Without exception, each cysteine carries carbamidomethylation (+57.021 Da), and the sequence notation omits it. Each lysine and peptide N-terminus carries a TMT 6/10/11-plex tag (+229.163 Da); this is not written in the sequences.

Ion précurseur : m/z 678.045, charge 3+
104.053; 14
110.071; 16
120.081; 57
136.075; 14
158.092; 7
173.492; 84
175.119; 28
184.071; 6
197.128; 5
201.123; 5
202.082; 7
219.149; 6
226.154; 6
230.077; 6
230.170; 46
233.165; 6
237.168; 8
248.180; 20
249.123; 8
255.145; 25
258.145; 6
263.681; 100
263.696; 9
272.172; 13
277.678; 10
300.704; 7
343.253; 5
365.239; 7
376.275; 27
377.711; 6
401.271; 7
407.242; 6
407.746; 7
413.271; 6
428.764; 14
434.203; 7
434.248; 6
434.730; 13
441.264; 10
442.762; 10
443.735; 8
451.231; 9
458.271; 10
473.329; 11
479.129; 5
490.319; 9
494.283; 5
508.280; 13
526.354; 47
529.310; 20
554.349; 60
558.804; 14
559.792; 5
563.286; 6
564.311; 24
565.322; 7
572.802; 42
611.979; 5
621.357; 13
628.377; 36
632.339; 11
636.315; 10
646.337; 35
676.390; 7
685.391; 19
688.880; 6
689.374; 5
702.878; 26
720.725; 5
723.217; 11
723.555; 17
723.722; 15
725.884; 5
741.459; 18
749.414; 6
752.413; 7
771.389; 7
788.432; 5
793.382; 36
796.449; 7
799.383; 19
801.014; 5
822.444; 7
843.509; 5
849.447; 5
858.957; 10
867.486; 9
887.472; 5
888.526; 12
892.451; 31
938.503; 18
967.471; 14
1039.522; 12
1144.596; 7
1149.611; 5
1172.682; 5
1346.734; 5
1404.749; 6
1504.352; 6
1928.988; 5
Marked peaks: 120.08 immonium F, 230.17 tag ion, 572.80 b8^2, 628.38 y6, 646.34 b9^2, 175.12 y1, 702.88 b10^2, 255.15 y2-NH3, 529.31 y5, 741.46 y7, 104.05 immonium M, 508.28 b7^2, 272.17 y2, 888.53 y8, 458.27 y4, 442.76 b6^2, 867.49 b6-NH3, 158.09 y1-NH3, 752.41 b11^2, 822.44 b13-H2O^2, 796.45 b5-NH3, 407.75 b5^2 13C, 1144.60 b8, 407.24 b5^2, 1404.75 b10, 258.15 internal-VAS, 434.25 b6-NH3^2, 343.25 b1
Possible peptides: {"LREGQAMEFLVASVPR": 0.98}
Elemental formula: C87[13C]4H151N24[15N]O25S; Theoretical neutral mass: 2031.1138 Da; Share of listed intensity explained: 34%; Cleavages seen: 11 of 15; Precursor neutral mass: 2031.113 Da
Probably co-isolated: YEGGYPALTEVMNK, 3+, precursor 677.36. Ions: 376.28 y1, 490.32 y2, 621.36 y3, 636.32 b4, 799.38 b5, 967.47 b7

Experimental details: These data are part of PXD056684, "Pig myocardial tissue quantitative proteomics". Sample: Sus scrofa domesticus. Digestion protease: trypsin. MS2 spectra: HCD, acquired on Orbitrap Fusion.